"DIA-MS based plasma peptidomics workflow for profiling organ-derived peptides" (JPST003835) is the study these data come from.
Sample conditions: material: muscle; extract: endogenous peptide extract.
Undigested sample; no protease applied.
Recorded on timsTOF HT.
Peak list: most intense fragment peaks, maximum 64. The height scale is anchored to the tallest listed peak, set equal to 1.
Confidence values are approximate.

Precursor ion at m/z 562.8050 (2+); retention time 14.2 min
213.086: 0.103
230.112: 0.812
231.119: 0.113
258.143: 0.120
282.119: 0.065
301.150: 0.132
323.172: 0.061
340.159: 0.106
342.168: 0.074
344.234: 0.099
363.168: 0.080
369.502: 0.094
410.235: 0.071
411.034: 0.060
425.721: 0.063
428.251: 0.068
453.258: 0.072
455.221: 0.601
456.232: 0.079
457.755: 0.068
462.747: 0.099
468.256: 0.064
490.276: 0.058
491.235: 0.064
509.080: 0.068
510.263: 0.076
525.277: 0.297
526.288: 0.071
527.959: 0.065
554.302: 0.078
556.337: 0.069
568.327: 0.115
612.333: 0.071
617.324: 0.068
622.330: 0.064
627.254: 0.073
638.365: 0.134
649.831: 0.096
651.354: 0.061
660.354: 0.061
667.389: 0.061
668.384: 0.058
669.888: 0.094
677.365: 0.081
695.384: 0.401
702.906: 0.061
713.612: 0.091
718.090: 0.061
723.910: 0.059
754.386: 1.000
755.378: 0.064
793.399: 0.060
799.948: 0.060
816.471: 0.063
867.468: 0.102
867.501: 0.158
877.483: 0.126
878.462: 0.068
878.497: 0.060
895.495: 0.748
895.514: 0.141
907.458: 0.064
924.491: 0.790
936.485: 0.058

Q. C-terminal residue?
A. The residue is asparagine (N).

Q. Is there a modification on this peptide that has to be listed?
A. No, none to report.

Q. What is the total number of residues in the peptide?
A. A total of 12 residues.

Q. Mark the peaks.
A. 213.086 is y2-NH3+ | 230.112 is y2+ | 258.143 is b3+ | 301.150 is y3+ | 323.172 is int PGAP | 340.159 is y4-H2O+ | 410.235 is b5-H2O+ | 425.721 is y9-NH3++ | 428.251 is b5+ | 455.221 is y5+ | 462.747 is y10++ | 554.302 is precursor-NH3++ | 556.337 is b6+ | 754.386 is y8+ | 867.468 is y9+ | 867.501 is a10+ | 877.483 is b10-H2O+ | 878.462 is b10-NH3+ | 895.495 is b10+ | 907.458 is y10-NH3+ | 924.491 is y10+

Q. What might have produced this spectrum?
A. SIGLGKNPGAPN - high

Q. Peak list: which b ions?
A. b3, b5, b6 and b10.

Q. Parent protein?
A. Sarcalumenin (Srl, Q7TQ48), residues 444 to 455.

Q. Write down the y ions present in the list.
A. y2, y3, y5, y8, y9 and y10.

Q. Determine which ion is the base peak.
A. The ion y8+ accounts for m/z 754.386: the last 8 residues (GKNPGAPN), charge 1+.